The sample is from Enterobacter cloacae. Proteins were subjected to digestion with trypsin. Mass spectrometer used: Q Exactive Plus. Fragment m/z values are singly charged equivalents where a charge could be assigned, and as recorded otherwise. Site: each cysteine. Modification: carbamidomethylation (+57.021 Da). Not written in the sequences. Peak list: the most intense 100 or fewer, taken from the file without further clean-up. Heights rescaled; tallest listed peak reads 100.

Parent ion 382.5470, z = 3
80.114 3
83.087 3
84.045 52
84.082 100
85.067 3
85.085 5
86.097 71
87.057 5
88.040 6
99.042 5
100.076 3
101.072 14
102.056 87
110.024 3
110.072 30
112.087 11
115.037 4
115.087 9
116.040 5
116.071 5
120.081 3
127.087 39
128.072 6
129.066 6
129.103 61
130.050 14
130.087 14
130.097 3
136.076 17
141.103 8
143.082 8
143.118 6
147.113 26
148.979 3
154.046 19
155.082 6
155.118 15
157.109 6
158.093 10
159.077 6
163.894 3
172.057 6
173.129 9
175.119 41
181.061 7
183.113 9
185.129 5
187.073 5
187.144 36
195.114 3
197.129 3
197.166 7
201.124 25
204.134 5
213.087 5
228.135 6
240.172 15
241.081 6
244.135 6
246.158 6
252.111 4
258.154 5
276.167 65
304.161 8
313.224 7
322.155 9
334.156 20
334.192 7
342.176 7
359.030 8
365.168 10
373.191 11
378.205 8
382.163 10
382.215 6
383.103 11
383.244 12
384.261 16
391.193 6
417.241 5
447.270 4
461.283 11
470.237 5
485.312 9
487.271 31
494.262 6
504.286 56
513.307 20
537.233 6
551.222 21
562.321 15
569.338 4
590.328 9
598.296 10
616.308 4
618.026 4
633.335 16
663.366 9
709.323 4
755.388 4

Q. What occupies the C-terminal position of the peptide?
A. R, that is, arginine.

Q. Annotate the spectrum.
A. 84.045 -> immonium E-H2O, 84.082 -> immonium K-NH3, 85.085 -> immonium K-NH3 isotope, 86.097 -> immonium L/I, 102.056 -> immonium E, 112.087 -> immonium R-NH3, 157.109 -> y1-H2O, 158.093 -> y1-NH3, 175.119 -> y1, 244.135 -> y4-NH3^2, 258.154 -> y2-H2O, 276.167 -> y2, 313.224 -> b3, 384.261 -> b4, 447.270 -> y3, 485.312 -> a5, 487.271 -> y4-NH3, 504.286 -> y4, 513.307 -> b5, 616.308 -> y5-NH3, 633.335 -> y5

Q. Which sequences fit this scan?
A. KIAAEEGK(+43.01)TR, probability 90%

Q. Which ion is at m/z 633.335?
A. mz=633.335; ion=y5; description=the last 5 residues (EGKTR), charge 1+

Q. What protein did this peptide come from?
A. Valine--tRNA ligase (valS, A0AA42UA82), residues 93 to 102; it is shared, with other genes numbering 1.

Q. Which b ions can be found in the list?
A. b3, b4 and b5.